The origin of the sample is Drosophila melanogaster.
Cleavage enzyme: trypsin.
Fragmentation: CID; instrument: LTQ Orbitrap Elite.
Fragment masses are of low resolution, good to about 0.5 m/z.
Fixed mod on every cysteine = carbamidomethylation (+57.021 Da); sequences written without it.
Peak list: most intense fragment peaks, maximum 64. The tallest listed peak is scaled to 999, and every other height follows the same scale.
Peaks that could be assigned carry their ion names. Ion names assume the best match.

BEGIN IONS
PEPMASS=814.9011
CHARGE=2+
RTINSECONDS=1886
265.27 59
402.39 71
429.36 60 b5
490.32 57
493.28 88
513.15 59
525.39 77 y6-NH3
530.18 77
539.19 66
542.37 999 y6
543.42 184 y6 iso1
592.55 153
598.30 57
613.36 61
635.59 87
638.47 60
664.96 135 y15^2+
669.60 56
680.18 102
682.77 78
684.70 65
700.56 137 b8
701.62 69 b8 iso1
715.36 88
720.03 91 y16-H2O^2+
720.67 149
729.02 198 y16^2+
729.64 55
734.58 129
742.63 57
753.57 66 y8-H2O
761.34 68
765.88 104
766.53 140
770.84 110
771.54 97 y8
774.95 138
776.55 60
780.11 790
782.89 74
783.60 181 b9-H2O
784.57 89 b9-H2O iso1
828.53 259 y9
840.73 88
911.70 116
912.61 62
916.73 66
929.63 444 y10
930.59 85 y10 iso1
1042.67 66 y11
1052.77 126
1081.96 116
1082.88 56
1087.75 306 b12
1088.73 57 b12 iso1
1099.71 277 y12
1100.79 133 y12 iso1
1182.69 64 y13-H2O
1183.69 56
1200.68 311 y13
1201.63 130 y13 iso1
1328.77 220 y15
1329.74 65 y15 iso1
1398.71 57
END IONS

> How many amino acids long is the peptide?
Residues: 18.

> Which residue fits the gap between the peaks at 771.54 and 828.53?
Subtraction gives 56.99, which matches the residue mass of glycine (G) (57.02).

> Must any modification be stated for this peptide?
No modification to report.

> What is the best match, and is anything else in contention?
- GDKGATGLTGNDGPVGGR, probability 0.99

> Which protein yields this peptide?
Collagen alpha-1(IV) chain (Col4a1, P08120), residues 992 to 1009; the same sequence is also encoded elsewhere (other genes: 1).

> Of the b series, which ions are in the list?
b5, b8 and b12.

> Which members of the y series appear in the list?
y6, y8, y9, y10, y11, y12, y13, y15 and y16.